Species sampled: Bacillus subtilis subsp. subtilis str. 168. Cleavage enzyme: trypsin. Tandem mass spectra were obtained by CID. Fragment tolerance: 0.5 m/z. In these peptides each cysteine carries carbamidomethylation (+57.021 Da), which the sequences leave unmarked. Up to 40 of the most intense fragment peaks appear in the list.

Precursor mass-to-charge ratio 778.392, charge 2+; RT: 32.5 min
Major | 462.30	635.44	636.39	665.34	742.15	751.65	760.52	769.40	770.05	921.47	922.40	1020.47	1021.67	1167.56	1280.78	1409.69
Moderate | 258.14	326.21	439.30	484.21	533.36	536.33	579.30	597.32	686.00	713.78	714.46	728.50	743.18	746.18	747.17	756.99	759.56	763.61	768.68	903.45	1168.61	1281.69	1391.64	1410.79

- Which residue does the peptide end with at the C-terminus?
  Lysine, symbol K.

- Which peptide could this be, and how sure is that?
  EANRFTSDVFLEK
ID confidence: high

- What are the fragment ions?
  y2-H2O = 258.14, y4 = 536.33, y5 = 635.44, y5 M+1 = 636.39, y12++ = 713.78, precursor-H2O++ = 769.40, b8-H2O = 903.45, b8 = 921.47, b8 M+1 = 922.40, b9 = 1020.47, b10 = 1167.56, b10 M+1 = 1168.61, b11 = 1280.78, b11 M+1 = 1281.69, b12-H2O = 1391.64, b12 = 1409.69, b12 M+1 = 1410.79

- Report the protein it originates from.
  HPr-like protein Crh (crh, O06976), residues 25 to 37.

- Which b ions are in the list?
  b8, b9, b10, b11 and b12.

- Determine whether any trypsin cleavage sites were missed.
  The enzyme failed to cut after R4, giving a count of 1.

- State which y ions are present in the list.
  y4, y5 and y12.